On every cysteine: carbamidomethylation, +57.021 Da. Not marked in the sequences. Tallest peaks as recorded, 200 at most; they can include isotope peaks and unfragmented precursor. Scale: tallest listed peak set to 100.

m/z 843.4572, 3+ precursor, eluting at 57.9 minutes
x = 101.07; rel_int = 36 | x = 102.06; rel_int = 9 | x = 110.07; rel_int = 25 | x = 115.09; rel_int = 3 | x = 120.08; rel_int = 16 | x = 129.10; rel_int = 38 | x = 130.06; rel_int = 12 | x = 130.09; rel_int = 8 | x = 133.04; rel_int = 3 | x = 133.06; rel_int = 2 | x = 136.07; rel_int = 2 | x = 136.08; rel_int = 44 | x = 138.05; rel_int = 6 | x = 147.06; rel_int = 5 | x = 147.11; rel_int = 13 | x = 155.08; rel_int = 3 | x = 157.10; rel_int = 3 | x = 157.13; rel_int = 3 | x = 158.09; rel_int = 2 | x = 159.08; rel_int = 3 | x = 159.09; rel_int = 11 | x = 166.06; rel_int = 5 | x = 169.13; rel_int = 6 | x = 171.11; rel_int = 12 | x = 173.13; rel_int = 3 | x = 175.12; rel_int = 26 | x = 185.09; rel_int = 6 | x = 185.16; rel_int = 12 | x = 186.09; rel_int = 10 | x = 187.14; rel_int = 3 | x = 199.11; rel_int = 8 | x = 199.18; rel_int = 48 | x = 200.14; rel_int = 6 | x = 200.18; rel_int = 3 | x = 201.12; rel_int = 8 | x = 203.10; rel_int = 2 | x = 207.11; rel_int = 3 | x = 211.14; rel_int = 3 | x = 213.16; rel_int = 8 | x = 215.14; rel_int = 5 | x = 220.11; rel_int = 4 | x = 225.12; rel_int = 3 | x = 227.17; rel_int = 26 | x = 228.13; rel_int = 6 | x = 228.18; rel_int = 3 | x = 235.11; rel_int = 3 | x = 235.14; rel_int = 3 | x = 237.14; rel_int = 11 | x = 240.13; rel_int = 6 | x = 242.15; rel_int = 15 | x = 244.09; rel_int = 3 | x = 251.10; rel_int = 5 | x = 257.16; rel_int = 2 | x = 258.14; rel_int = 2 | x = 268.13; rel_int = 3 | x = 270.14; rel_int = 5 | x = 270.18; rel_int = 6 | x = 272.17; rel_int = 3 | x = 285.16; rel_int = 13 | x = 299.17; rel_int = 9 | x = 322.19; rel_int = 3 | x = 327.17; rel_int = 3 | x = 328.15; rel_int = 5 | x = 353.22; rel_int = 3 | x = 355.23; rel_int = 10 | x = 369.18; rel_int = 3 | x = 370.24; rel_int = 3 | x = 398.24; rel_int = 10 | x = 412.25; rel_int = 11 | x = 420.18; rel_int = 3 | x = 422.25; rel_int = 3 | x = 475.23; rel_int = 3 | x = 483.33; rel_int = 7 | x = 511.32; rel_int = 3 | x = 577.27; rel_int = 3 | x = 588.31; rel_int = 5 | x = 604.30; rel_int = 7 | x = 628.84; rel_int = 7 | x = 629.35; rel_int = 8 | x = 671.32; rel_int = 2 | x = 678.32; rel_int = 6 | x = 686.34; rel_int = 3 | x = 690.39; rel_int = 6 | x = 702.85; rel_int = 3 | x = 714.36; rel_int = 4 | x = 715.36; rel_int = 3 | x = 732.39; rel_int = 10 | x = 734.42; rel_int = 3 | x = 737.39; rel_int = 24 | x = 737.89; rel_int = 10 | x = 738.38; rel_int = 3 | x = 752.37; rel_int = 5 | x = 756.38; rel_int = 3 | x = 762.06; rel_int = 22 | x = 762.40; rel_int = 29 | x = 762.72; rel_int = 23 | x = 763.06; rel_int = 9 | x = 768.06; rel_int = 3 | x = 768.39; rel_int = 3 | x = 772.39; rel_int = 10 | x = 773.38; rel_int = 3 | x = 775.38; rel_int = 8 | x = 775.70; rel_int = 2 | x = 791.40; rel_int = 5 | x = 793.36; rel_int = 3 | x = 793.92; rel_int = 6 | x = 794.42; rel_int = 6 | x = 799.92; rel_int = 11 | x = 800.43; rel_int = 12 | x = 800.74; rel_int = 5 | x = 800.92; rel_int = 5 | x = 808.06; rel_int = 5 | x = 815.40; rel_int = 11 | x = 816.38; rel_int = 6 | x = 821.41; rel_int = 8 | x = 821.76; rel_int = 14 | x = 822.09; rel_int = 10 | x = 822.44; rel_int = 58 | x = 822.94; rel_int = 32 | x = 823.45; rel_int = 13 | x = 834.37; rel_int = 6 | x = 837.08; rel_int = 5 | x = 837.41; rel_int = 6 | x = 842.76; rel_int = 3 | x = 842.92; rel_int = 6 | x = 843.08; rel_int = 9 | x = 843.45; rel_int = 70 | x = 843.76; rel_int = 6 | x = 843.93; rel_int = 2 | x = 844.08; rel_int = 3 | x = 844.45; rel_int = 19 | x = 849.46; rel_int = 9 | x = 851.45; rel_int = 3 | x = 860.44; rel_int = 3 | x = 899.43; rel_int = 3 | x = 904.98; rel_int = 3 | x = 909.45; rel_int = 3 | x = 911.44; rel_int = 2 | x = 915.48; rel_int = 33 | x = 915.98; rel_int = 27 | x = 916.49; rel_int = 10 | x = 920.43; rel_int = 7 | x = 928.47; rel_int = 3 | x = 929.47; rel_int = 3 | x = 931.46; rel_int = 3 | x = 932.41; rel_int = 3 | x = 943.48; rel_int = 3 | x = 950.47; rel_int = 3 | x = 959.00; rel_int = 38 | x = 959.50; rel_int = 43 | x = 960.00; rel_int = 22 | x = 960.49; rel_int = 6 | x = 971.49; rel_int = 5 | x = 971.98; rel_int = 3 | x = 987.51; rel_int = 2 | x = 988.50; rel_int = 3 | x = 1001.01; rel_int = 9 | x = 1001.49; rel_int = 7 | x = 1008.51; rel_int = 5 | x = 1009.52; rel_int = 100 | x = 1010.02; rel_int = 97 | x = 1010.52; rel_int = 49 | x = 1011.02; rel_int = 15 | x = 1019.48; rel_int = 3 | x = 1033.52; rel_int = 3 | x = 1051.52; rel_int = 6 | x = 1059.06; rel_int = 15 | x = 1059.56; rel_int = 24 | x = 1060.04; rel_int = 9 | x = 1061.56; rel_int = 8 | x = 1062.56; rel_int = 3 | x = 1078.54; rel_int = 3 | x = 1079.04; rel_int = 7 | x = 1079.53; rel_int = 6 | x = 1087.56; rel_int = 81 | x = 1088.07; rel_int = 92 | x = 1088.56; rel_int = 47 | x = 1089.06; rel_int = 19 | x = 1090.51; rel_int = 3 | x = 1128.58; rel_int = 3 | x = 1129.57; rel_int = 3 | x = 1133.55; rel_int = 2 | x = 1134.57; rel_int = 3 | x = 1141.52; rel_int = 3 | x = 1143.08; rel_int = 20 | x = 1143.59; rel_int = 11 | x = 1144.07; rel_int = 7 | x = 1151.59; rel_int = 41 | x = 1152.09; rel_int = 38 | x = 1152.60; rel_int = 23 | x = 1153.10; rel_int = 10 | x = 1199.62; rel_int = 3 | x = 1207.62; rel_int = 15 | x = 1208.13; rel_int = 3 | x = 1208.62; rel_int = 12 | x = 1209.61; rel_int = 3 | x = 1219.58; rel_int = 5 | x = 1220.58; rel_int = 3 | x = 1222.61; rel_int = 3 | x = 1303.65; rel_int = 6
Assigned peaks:
175.12: y1
690.39: y6
737.39: y13 2+
822.44: y15 2+
915.48: y16 2+
959.00: y17 2+
1009.52: y18 2+
1059.06: y19 2+
1087.56: y20 2+
1151.59: y21 2+
1208.13: y22 2+
227.17: b2
355.23: b3
412.25: b4
511.32: b5
158.09: y1-NH3
257.16: y2-NH3
1001.01: y18-NH3 2+
1079.04: y20-NH3 2+
1143.08: y21-NH3 2+
1199.62: y22-NH3 2+
199.18: a2
483.33: a5
129.10: internal GV-CO
155.08: internal PG
157.10: internal GV
171.11: internal GL
173.13: internal VT-CO
186.09: internal QG
201.12: internal VT
228.13: internal GLG
240.13: internal GVT-H2O
242.15: internal LQ
258.14: internal GVT
285.16: internal QGV
299.17: internal LQG
398.24: internal LQGV
101.07: Imm-Q
133.04: Imm-C(cam)
136.08: Imm-Y
159.09: Imm-W
200.18: a2 isotope
228.18: b2 isotope
737.89: y13 2+ isotope
822.94: y15 2+ isotope
823.45: y15 2+ 2nd isotope
915.98: y16 2+ isotope
916.49: y16 2+ 2nd isotope
959.50: y17 2+ isotope
960.00: y17 2+ 2nd isotope
1010.02: y18 2+ isotope
1010.52: y18 2+ 2nd isotope
1011.02: y18 2+ 3rd isotope
1059.56: y19 2+ isotope
1088.07: y20 2+ isotope
1088.56: y20 2+ 2nd isotope
1143.59: y21-NH3 2+ isotope
1152.09: y21 2+ isotope
1152.60: y21 2+ 2nd isotope
1153.10: y21 2+ 3rd isotope
Proposed sequence: ILQGVTSWGLGCARPNKPGVYVR
Chance of being right: 99%
Alternative assignments: nothing close
Modifications: only the fixed ones
Chemical formula: C113H182N34O30S
Calculated mass: 2527.3482 Da
Bond coverage: 11 of 22

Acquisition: Species sampled: Homo sapiens. Conditions of this sample: material: ejaculated spermatozoa. The method of fragmentation was HCD.